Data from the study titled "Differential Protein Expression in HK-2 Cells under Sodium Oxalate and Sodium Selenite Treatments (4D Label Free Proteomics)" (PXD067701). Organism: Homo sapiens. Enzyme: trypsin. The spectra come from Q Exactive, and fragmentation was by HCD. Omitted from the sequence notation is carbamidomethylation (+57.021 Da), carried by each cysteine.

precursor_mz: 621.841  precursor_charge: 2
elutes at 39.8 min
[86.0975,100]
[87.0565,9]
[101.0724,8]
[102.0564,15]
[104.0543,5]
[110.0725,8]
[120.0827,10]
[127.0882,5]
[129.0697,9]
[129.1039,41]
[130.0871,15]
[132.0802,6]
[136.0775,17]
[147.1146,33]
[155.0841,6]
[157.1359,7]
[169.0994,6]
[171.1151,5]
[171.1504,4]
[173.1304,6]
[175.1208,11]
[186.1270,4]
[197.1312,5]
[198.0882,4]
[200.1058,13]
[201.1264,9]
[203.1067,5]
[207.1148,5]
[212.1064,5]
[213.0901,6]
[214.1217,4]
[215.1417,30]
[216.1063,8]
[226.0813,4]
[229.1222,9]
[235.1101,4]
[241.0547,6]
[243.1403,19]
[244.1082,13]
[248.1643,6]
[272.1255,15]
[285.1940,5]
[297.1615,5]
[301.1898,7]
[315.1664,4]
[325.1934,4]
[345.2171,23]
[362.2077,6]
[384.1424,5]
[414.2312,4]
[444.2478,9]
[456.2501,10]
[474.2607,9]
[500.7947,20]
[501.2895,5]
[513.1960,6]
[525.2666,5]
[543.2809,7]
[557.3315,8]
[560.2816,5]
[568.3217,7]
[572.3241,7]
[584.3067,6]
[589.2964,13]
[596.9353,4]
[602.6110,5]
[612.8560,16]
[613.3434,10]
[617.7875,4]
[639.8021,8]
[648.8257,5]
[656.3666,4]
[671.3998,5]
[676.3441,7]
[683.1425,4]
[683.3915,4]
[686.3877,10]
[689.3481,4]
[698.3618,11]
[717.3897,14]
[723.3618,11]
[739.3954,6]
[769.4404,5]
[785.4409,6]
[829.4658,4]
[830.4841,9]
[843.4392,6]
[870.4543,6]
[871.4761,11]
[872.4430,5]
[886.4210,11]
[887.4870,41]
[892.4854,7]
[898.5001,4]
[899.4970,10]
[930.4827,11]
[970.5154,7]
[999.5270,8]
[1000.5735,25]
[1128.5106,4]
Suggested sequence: ETLNVNFHLR
Estimated confidence: very low, 30%
Also possible: none found
Observed mass: 1241.667 Da
Ions assigned: 86.0975 is immonium L/I, 87.0565 is immonium N, 102.0564 is a1, 110.0725 is immonium H, 120.0827 is immonium F, 175.1208 is y1, 213.0901 is b2-H2O, 572.3241 is y4, 785.4409 is y6, 899.4970 is y7